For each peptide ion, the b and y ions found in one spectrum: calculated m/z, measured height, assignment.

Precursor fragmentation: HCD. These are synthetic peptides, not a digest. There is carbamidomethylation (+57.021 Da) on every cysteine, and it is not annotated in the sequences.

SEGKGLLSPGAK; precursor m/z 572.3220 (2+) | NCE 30
147.11=13.0 [y1];217.08=21.0 [b2];218.15=6.0 [y2];274.10=4.0 [b3];
275.17=6.0 [y3];372.22=60.0 [y4];402.20=6.0 [b4];435.77=15.0 [y9 2+];
459.26=26.0 [y5];463.75=2.0 [b10 2+];464.28=77.0 [y10 2+];528.81=9.0 [y11 2+];
685.42=17.0 [y7];742.45=100.0 [y8];772.42=12.0 [b8];870.54=5.0 [y9];
926.49=5.0 [b10];927.56=31.0 [y10];997.53=7.0 [b11]

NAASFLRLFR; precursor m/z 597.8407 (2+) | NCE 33
175.12=100.0 [y1];186.09=75.0 [b2];257.12=28.0 [b3];322.19=11.0 [y2];
344.16=8.0 [b4];426.27=6.0 [y6 2+];435.27=20.0 [y3];469.78=8.0 [y7 2+];
505.30=13.0 [y8 2+];540.82=22.0 [y9 2+];591.37=4.0 [y4];704.46=3.0 [y5];
760.41=12.0 [b7];851.53=5.0 [y6];873.49=11.0 [b8];938.56=11.0 [y7];
1009.59=8.0 [y8];1020.56=42.0 [b9]

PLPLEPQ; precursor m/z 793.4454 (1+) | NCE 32
147.08=17.0 [y1];211.14=52.0 [b2];244.13=100.0 [y2];308.20=12.0 [b3];
373.17=4.0 [y3];421.28=11.0 [b4];550.32=29.0 [b5];583.31=32.0 [y5];
696.39=2.0 [y6]

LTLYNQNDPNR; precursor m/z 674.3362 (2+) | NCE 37
175.12=13.0 [y1];215.14=18.0 [b2];289.16=3.0 [y2];328.22=2.0 [b3];
386.21=100.0 [y3];501.24=5.0 [y4];615.28=12.0 [y5];743.34=13.0 [y6];
857.39=35.0 [y7];1020.45=32.0 [y8];1133.53=15.0 [y9];1234.58=4.0 [y10]

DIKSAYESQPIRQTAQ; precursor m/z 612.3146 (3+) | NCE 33
147.08=100.0 [y1];218.11=16.0 [y2];229.12=12.0 [b2];319.16=1.0 [y3];
339.68=1.0 [b6 2+];357.21=5.0 [b3];404.20=6.0 [b7 2+];407.23=25.0 [y7 2+];
444.25=6.0 [b4];447.22=4.0 [y4];447.71=4.0 [b8 2+];515.28=12.0 [b5];
603.32=12.0 [y5];678.35=13.0 [b6];694.86=2.0 [b12 2+];716.40=7.0 [y6];
758.89=1.0 [b13 2+];807.39=9.0 [b7];809.42=2.0 [b14 2+];813.46=86.0 [y7];
894.42=2.0 [b8];941.52=1.0 [y8];1022.48=2.0 [b9];1028.55=1.0 [y9]

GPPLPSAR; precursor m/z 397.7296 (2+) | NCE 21
155.08=36.0 [b2];252.13=10.0 [b3];320.69=4.0 [y6 2+];365.22=8.0 [b4];
369.22=6.0 [y7 2+];430.24=34.0 [y4];543.32=7.0 [y5];640.38=100.0 [y6]

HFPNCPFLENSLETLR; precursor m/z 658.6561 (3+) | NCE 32
175.12=29.7 [y1];248.62=8.1 [b4 2+];285.13=36.5 [b2];288.20=9.5 [y2];
328.63=37.8 [b5 2+];377.16=16.2 [b6 2+];389.25=27.0 [y3];450.69=13.5 [b7 2+];
496.23=17.6 [b4];507.24=5.4 [b8 2+];518.29=39.2 [y4];631.38=35.1 [y5];
656.26=100.0 [b5];659.85=9.5 [y11 2+];718.41=35.1 [y6];832.45=67.6 [y7];
900.38=54.1 [b7];961.49=93.3 [y8];1013.47=16.2 [b8];1074.58=54.1 [y9];
1142.51=9.5 [b9];1221.65=5.4 [y10]

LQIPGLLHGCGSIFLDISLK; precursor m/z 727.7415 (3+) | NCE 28
147.11=2.0 [y1];242.15=64.0 [b2];260.20=2.0 [y2];347.23=4.0 [y3];
355.23=12.0 [b3];460.31=3.0 [y4];518.31=2.0 [y9 2+];575.34=2.0 [y5];
688.42=2.0 [y6];723.87=3.0 [y13 2+];780.42=2.0 [y14 2+];835.49=2.0 [y7];
865.47=5.0 [y16 2+];914.00=100.0 [y17 2+];948.58=1.0 [y8];961.51=3.0 [b18 2+];
970.54=38.0 [y18 2+];1034.57=1.0 [y19 2+];1252.66=2.0 [y11];1309.68=4.0 [y12];
1446.74=2.0 [y13]